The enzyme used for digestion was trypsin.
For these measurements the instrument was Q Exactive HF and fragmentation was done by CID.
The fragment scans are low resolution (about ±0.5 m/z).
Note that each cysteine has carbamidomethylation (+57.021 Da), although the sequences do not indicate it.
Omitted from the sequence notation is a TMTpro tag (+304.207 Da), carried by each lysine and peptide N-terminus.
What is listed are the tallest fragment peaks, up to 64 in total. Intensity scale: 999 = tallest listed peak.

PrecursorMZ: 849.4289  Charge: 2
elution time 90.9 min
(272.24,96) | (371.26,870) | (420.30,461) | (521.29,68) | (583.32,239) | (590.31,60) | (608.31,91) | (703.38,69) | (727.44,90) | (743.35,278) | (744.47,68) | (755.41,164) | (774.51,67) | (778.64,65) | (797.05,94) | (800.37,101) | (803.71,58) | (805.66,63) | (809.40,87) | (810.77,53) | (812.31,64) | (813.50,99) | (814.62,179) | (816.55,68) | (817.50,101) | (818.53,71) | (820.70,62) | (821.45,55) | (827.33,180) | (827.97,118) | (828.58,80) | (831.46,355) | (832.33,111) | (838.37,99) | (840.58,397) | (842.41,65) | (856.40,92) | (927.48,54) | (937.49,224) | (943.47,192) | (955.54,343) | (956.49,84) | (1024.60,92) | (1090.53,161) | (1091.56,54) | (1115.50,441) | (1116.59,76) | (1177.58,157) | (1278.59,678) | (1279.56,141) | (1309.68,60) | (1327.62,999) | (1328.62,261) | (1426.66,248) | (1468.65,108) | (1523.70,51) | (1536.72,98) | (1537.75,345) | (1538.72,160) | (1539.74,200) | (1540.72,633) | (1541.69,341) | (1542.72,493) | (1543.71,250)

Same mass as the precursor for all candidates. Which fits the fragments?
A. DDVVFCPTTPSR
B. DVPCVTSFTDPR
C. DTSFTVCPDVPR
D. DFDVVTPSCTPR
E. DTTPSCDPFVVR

C, which is DTSFTVCPDVPR. Matches among the b and y ions: 4 for A, 6 for B, 19 for C, 6 for D and 5 for E.

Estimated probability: 0.99
Annotation: 272.24 is y2, 371.26 is y3, 420.30 is b1, 521.29 is b2, 583.32 is y5, 590.31 is b3-H2O, 608.31 is b3, 727.44 is a4, 743.35 is y6, 744.47 is y6 isotope, 755.41 is b4, 828.58 is a5, 838.37 is b5-H2O, 840.58 is prec-H2O(2+), 842.41 is y7, 856.40 is b5, 927.48 is a6, 937.49 is b6-H2O, 943.47 is y8, 955.54 is b6, 956.49 is b6 isotope, 1090.53 is y9, 1091.56 is y9 isotope, 1115.50 is b7, 1116.59 is b7 isotope, 1177.58 is y10, 1278.59 is y11, 1279.56 is y11 isotope, 1309.68 is b9-H2O, 1327.62 is b9, 1328.62 is b9 isotope, 1426.66 is b10, 1523.70 is b11